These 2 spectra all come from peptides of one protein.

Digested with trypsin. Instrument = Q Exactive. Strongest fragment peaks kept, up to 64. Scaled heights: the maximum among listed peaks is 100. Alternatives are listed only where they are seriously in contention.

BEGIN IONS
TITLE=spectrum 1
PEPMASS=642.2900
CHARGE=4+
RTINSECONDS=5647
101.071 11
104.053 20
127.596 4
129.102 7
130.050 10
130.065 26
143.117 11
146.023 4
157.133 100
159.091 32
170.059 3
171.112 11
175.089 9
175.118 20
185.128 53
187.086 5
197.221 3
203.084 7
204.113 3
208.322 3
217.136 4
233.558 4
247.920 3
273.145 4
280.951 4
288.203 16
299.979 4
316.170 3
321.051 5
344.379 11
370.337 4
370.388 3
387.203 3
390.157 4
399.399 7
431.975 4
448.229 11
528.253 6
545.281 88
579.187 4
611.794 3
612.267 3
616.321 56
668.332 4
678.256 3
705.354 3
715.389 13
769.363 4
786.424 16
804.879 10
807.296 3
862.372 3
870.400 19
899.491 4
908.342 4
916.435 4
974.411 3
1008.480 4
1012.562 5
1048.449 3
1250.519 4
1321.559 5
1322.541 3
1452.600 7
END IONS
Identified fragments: 175.118: y1, 448.229: y3, 545.281: y4, 273.145: y4++, 616.321: y5, 715.389: y6, 786.424: y7, 171.112: b2, 579.187: b3, 807.296: b5, 908.342: b6, 528.253: y4-NH3, 143.117: a2, 101.071: imm Q, 159.091: imm W
Possible identities:
1. LGC[+305.0682]EVTEGKDEWQAVAPSWR (90%)

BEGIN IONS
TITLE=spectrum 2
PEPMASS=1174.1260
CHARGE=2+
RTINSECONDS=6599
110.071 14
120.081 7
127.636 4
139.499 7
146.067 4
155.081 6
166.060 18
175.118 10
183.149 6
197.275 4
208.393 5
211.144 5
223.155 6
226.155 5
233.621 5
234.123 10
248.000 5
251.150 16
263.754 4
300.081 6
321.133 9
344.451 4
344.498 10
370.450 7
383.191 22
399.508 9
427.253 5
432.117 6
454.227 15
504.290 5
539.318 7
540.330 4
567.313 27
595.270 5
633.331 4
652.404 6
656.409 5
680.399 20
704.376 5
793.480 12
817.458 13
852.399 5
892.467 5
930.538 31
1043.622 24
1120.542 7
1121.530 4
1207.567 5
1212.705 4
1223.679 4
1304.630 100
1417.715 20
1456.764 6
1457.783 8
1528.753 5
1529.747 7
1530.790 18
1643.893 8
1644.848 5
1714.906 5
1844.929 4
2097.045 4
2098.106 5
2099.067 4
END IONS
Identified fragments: 175.118: y1, 595.270: y5, 1120.542: y10, 1207.567: y11, 1304.630: y12, 1417.715: y13, 1530.790: y14, 1643.893: y15, 1714.906: y16, 251.150: b2, 504.290: b5, 633.331: b6, 704.376: b7, 817.458: b8, 930.538: b9, 1043.622: b10, 223.155: a2, 155.081: int PG, 183.149: int LP-CO, 211.144: int LP, 383.191: int PGVE, 427.253: int EALL, 454.227: int PGVEA, 567.313: int PGVEAL, 110.071: imm H
Possible identities:
1. IHPGVEALLLPSPISVEMSAMR (99%)

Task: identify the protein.
Phenylalanine--tRNA ligase beta subunit (pheT, Q8XE32, Escherichia coli).

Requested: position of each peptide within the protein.
LGCEVTEGKDEWQAVAPSWR (433-452), IHPGVEALLLPSPISVEMSAMR (524-545).

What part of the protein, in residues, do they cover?
That is 42 of 795 residues, so 5%.